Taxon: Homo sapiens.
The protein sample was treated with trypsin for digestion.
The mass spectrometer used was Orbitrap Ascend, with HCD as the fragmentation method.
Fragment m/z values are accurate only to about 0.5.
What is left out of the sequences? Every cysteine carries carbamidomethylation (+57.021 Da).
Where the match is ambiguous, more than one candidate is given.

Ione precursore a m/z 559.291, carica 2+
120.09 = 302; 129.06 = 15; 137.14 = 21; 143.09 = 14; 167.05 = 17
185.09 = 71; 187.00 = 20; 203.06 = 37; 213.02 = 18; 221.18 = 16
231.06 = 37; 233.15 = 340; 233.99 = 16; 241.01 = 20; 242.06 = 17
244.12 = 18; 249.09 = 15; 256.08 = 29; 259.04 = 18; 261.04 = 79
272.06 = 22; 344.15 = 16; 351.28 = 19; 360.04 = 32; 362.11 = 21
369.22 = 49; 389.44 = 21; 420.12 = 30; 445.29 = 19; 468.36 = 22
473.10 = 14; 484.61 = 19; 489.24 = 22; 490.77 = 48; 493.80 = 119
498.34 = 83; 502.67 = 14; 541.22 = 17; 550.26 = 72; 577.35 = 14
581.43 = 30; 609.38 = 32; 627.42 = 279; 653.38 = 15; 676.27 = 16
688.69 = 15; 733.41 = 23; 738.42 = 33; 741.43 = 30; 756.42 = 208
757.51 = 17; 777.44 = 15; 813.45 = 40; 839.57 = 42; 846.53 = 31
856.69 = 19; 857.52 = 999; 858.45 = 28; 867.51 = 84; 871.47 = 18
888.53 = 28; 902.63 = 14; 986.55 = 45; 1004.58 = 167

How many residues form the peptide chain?
9 residues long.

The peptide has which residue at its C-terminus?
The residue is arginine (R).

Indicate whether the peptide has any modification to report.
Modified: yes (a heavy SILAC label on R9).

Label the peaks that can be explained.
mz,ion
120.09,immonium F
185.09,y1
233.15,a2
256.08,y2
261.04,b2
362.11,b3
369.22,y3
493.80,y8-H2O++
498.34,y4
609.38,y5-H2O
627.42,y5
738.42,y6-H2O
756.42,y6
757.51,y6 isotope
839.57,y7-H2O
857.52,y7
858.45,y7 isotope
986.55,y8-H2O
1004.58,y8

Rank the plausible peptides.
LFTEEELAR[Label:13C(6)15N(4)], 99%

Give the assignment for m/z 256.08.
m/z 256.08 corresponds to y2, i.e. the last 2 residues (AR), charge 1+.